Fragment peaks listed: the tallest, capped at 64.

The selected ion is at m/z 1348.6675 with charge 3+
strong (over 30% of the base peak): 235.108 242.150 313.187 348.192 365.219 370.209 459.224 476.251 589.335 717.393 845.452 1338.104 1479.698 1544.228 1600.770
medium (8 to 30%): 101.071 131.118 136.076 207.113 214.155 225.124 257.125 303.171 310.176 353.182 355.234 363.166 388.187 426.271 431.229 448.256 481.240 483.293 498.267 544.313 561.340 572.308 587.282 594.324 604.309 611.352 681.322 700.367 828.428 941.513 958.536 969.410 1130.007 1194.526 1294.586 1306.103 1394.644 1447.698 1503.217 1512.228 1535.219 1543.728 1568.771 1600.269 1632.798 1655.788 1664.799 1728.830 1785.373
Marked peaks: 310.176 y2 +YK, 681.322 y5 +NQE, 969.410 y7 +C[+57.0215]Q, 1130.007 y18++, 1194.526 y19++ +E, 1294.586 y21++ +SI, 1338.104 y22++ +S, 1394.644 y23++ +I, 1479.698 y25++ +GL, 1543.728 y26++ +Q, 1600.269 y27++ +I, 235.108 b2 +YA, 348.192 b3 +L, 476.251 b4 +Q, 589.335 b5 +L, 717.393 b6 +Q, 845.452 b7 +Q, 958.536 b8 +I, 1306.103 y22-CH4SO++, 1447.698 y25-CH4SO++, 1535.219 y26-NH3++, 1655.788 y28-NH3++, 459.224 b4-NH3, 572.308 b5-NH3, 700.367 b6-NH3, 828.428 b7-NH3, 941.513 b8-NH3, 207.113 a2, 448.256 a4, 561.340 a5, 214.155 internal-LQ-CO, 242.150 internal-LQ, 257.125 internal-QQ, 313.187 internal-ALQ, 355.234 internal-LQL, 370.209 internal-QLQ, 426.271 internal-ALQL, 483.293 internal-LQLQ, 498.267 internal-QLQQ, 101.071 Q immonium, 136.076 Y immonium, 1544.228 y26++ isotope, 1600.770 y27++ isotope
Ranking:
#1 YALQLQQIQGLISSIEAQLSELRSEM[+15.9949]EC[+57.0215]QNQEYK, 0.90
PTMs: oxidation on M26 and carbamidomethylation on C28; Molecular formula: C172H279N47O61S2; Monoisotopic mass: 4042.9616 Da; Precursor mass error: +4.7 ppm; Protein: Keratin, type I cytoskeletal 13 (KRT13, P13646); Residues: 356-389; Organism: Homo sapiens; Neutral mass: 4042.981 Da; Order not shown by the fragments: Y1-A2, G10-L11, S14-I15, A17-E27, C28-Q29, N30-E32, Y33-K34

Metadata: Sample: Homo sapiens. Sample conditions: material: stimulated saliva; extract: LysC and trypsin digest; method: nano-LC C18 reversed phase, Q Exactive HF, top12 DDA HCD. Proteolytic enzyme: trypsin. Fragmentation = HCD.